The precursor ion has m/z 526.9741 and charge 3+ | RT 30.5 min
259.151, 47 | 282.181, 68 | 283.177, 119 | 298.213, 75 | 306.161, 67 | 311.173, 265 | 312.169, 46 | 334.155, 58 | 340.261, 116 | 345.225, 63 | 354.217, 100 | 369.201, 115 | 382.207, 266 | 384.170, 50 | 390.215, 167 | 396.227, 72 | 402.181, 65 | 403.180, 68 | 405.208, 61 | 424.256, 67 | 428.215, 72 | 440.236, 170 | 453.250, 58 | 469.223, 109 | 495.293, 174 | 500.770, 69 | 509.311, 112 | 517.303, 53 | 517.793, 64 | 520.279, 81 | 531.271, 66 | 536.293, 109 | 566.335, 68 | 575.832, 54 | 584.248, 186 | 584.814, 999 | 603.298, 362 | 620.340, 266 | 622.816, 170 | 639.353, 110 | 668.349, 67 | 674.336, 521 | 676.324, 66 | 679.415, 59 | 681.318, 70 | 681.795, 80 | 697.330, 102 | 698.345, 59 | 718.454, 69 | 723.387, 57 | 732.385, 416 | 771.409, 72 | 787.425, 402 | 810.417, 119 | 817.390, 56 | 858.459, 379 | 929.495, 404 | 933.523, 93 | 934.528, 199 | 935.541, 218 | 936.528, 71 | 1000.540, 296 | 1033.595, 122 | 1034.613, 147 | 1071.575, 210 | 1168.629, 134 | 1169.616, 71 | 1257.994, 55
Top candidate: ILIAPAAAALAYAHGR [99%]
Modified residues: none; Formula: C73H119N21O18; Matched intensity: 55%; Cleavages seen: 11 of 15; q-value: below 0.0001; Observed mass: 1577.900 Da
Ions assigned:
ion	m/z
y3+	369.20
y4+	440.24
y5+	603.30
y6+	674.34
y7+	787.43
y8+	858.46
y9+	929.50
y10+	1000.54
y10++	500.77
y11+	1071.58
y11++	536.29
y12+	1168.63
y12++	584.81
y13++	620.34
b3+	340.26
y14-NH3++	668.35
internal IAP	282.18
internal LIA	298.21
internal APAA	311.17
internal PAAAA	382.21
internal PAAAAL	495.29

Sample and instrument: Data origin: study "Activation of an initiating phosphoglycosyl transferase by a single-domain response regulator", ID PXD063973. The sample was obtained from Myxococcus xanthus DK 1622. Recorded for this sample: strain: DK1622 background; material: cells. The protease used was trypsin. The fragmentation method was HCD, and the measurements were made on Orbitrap Exploris 480.